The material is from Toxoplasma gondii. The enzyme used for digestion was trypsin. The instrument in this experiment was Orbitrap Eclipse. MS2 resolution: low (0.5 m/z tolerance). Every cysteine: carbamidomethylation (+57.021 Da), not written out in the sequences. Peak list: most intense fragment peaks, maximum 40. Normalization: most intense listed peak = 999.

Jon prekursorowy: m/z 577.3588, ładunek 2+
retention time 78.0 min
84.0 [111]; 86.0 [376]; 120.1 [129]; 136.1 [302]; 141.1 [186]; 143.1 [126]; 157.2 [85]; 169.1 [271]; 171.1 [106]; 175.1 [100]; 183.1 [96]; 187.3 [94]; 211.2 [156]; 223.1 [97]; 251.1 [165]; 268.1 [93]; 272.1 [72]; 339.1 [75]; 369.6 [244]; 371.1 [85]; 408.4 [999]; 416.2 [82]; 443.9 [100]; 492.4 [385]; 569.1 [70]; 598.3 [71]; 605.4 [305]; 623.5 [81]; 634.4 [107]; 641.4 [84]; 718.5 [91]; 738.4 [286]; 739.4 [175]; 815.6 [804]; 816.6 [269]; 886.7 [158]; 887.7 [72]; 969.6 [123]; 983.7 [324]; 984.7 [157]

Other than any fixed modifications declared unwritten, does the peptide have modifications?
None.

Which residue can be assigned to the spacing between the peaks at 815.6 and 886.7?
For a gap of 71.1, the match is alanine (A), with residue mass 71.0.

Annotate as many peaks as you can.
175.1  y1
492.4  y4
605.4  y5
718.5  y6
815.6  y7
408.4  y7^2
886.7  y8
443.9  y8^2
983.7  y9
171.1  b2
268.1  b3
339.1  b4
157.2  y1-H2O
143.1  a2
86.0  Imm-L/I
120.1  Imm-F
816.6  y7 iso1
887.7  y8 iso1
984.7  y9 iso1

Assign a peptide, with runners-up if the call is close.
VAPAPLLVFAR
Reliability: firm, 99%

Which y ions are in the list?
y1, y4, y5, y6, y7, y8 and y9.

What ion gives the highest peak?
m/z 408.4 is due to y7^2, that is, the last 7 residues (PLLVFAR), charge 2+.